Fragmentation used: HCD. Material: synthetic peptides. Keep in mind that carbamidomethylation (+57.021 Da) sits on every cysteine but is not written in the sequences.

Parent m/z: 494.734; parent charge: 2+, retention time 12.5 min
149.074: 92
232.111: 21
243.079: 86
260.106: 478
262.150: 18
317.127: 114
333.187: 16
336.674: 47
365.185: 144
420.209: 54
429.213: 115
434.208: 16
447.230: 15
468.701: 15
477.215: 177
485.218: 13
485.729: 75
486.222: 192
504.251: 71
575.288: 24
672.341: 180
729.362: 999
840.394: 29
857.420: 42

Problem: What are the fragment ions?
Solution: 262.150: y2, 333.187: y3, 447.230: y4, 504.251: y5, 575.288: y6, 672.341: y7, 336.674: y7(2+), 729.362: y8, 365.185: y8(2+), 857.420: y9, 429.213: y9(2+), 260.106: b2, 317.127: b3, 485.218: b5, 840.394: y9-NH3, 420.209: y9-H2O(2+), 243.079: b2-NH3, 232.111: a2, 485.729: precursor-H2O(2+), 486.222: precursor-NH3(2+)

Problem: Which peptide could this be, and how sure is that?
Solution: MQGPAGNASR (99%)

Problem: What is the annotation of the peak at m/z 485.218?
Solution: Identity of m/z 485.218: b5 - the first 5 residues (MQGPA), charge 1+.

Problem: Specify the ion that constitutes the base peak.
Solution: The ion y8 gives the peak at m/z 729.362; it corresponds to the last 8 residues (GPAGNASR), charge 1+.

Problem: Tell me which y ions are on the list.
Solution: y2, y3, y4, y5, y6, y7, y8 and y9.

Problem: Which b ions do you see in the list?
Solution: b2, b3 and b5.